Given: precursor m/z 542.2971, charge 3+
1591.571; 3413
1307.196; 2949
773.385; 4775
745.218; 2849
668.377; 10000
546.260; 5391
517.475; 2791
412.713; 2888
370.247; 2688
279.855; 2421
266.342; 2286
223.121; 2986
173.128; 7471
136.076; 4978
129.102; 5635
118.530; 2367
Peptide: KQLSPNIANIENQR
ID confidence: 0.90
Other possibilities: nothing close
Mods: none
Calculated monoisotopic mass: 1623.8693 Da
Precursor error: +0.1 ppm
Intensity explained: 35%
Backbone bonds with an ion: 4 of 13
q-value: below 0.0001
Precursor neutral mass: 1623.869 Da
Residues whose order the peaks leave open: K1-L3, S4-N6, I7-A8, N9-I10, E11-R14
Fragment annotation:
- 370.247: b3
- 546.260: y4
- 668.377: b6
- 773.385: y6

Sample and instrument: Sampled organism(s): Nitrososphaera viennensis EN76. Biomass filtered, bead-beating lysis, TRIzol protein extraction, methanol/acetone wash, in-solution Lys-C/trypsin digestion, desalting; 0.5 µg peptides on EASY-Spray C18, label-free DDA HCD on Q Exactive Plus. Sample details: strain: EN76; material: cells; treatment: copper limitation (TETA chelator); time: 13 days; extract: TRIzol protein extract. Digest: trypsin. Tandem mass spectra were obtained on Q Exactive Plus. Processing: isotope clusters collapsed and converted to charge 1; other peaks left as measured.